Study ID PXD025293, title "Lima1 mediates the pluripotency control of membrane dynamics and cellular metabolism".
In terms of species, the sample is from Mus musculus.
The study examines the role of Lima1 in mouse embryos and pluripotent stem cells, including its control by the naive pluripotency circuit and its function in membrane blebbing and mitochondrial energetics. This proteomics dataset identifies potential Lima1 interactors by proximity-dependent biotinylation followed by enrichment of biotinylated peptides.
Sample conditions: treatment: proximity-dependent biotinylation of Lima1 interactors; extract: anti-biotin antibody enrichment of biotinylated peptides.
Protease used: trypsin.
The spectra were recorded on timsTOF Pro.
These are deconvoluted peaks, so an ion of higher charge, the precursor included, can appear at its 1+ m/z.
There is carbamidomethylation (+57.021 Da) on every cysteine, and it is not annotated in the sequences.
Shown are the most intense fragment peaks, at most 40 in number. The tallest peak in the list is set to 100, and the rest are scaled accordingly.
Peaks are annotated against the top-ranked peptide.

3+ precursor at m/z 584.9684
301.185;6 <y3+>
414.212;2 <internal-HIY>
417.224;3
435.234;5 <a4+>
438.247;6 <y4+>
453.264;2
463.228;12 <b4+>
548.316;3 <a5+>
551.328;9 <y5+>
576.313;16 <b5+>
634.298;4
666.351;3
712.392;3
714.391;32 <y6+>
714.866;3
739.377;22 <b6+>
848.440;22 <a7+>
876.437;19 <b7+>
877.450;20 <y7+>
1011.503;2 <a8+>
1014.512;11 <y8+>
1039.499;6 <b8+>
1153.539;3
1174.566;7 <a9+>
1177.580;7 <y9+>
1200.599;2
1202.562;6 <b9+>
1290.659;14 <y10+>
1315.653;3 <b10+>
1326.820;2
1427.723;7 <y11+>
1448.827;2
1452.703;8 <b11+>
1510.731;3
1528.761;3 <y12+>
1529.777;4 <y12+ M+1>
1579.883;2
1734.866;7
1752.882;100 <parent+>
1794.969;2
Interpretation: [Gln->pyro-Glu]-QLTHIYHYYIHGPK [secure]
Theoretical neutral mass: 1751.8784 Da
Protein match: Structural maintenance of chromosomes flexible hinge domain-containing protein 1 (Smchd1, Q6P5D8)
Organism: Mus musculus